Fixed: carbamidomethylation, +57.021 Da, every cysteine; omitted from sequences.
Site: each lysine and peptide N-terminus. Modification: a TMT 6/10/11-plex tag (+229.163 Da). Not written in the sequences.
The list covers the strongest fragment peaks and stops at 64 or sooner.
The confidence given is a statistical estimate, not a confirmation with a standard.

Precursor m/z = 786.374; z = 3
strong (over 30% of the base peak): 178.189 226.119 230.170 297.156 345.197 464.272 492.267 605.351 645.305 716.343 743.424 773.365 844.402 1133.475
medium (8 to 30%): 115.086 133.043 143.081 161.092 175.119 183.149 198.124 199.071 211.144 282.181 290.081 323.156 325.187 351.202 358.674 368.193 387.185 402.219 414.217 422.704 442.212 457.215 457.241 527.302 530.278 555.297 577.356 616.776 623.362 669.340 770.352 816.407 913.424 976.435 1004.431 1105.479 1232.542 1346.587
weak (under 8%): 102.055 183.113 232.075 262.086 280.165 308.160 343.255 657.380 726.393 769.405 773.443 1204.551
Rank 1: GDQDAGACEVNPLACLPQAAA
Conf.: very high, 98%
Modified residues: only the fixed ones
Formula: C94[13C]4H158N27[15N]O35S2
Intensity explained: 45%
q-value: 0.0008
Observed mass: 2356.100 Da
Specificity: one end was not made by the enzyme
Order taken from the database: G1-D2, P12-L16, P17-A19
Fragment matches: {"y2": 161.092, "y5": 457.241, "b2": 402.219, "b3": 530.278, "b4": 645.305, "b5": 716.343, "b6": 773.365, "b7": 844.402, "b8": 1004.431, "b9": 1133.475, "b10": 1232.542, "b11": 1346.587, "y2-H2O": 143.081, "a7": 816.407, "a8": 976.435, "a9": 1105.479, "a10": 1204.551, "internal-PLA": 282.181, "internal-PQA": 297.156, "internal-NPL": 325.187, "internal-PQAA": 368.193, "internal-PLAC": 442.212, "internal-PLACL": 555.297, "E immonium": 102.055, "C(cam) immonium": 133.043, "intact tag": 230.170}

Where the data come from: Taxon: Homo sapiens. The enzyme used for digestion was trypsin. Spectra were acquired by HCD fragmentation; the instrument was Q Exactive.